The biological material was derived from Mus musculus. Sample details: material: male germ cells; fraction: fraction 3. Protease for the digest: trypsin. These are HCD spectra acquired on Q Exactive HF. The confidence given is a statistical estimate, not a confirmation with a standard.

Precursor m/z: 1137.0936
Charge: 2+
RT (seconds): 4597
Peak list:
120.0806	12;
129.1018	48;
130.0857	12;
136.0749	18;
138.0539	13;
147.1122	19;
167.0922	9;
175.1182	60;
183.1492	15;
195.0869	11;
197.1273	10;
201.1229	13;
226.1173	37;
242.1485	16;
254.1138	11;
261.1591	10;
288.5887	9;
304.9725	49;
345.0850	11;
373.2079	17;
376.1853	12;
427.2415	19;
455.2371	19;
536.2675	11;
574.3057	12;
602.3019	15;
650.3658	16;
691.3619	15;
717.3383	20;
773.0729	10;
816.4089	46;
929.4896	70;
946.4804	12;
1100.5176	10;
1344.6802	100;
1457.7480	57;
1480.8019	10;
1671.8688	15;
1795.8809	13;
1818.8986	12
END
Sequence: FLGHFDVLPTEAALAQTDTVK - 0.90
Formula: C104H161N25O32
Error: -0.6 ppm
Protein: Mdm2-binding protein (Mtbp, Q8BJS8)
Protein positions: 504-524
Measured neutral mass: 2272.173 Da
Residues whose order the peaks leave open: F1-L2, G3-H4, P9-A15, Q16-V20
Marked peaks:
120.0806 → immonium F
129.1018 → y1-H2O
130.0857 → y1-NH3
147.1122 → y1
261.1591 → b2
427.2415 → a4
455.2371 → b4
602.3019 → b5
691.3619 → y6
717.3383 → b6
816.4089 → b7
929.4896 → b8
1344.6802 → y13
1671.8688 → y16